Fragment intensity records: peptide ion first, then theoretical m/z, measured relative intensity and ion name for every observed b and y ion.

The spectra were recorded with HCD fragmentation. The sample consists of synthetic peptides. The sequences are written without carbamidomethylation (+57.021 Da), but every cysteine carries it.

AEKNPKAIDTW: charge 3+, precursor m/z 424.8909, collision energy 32
BEGIN PEAKS
201.087 [463] (b2)
205.097 [999] (y1)
306.145 [146] (y2)
329.182 [138] (b3)
334.690 [54] (b6(2+))
367.198 [20] (y6(2+))
370.208 [232] (b7(2+))
426.751 [109] (b8(2+))
443.225 [705] (b4)
484.264 [102] (b9(2+))
540.278 [63] (b5)
668.373 [81] (b6)
739.410 [221] (b7)
852.494 [97] (b8)
967.521 [52] (b9)
END PEAKS

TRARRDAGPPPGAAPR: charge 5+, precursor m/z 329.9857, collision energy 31
BEGIN PEAKS
136.589 [20] (y2(2+))
172.108 [8] (y3(2+))
175.119 [192] (y1)
252.812 [167] (b6(3+))
272.172 [308] (y2)
276.491 [90] (b7(3+))
295.499 [999] (b8(3+))
321.201 [69] (b5(2+))
327.849 [864] (b9(3+))
343.209 [122] (y3)
360.200 [313] (b10(3+))
378.715 [16] (b6(2+))
392.551 [15] (b11(3+))
411.558 [84] (b12(3+))
414.246 [108] (y4)
435.237 [15] (b13(3+))
442.744 [96] (b8(2+))
471.267 [216] (y5)
491.267 [27] (b15(3+))
491.270 [27] (b9(2+))
539.797 [18] (b10(2+))
568.320 [48] (y6)
616.834 [98] (b12(2+))
END PEAKS

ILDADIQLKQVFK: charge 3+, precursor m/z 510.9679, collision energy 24
BEGIN PEAKS
147.113 [14] (y1)
227.175 [114] (b2)
294.181 [18] (y2)
342.202 [12] (b3)
393.250 [4] (y3)
413.239 [2] (b4)
445.777 [4] (y7(2+))
502.319 [44] (y8(2+))
521.308 [10] (y4)
528.266 [6] (b5)
559.832 [26] (y9(2+))
595.351 [82] (y10(2+))
641.350 [1] (b6)
649.403 [14] (y5)
652.864 [999] (y11(2+))
709.406 [423] (y12(2+))
762.487 [16] (y6)
769.409 [2] (b7)
890.546 [18] (y7)
1003.630 [3] (y8)
1118.657 [2] (y9)
1138.647 [1] (b10)
1189.694 [1] (y10)
END PEAKS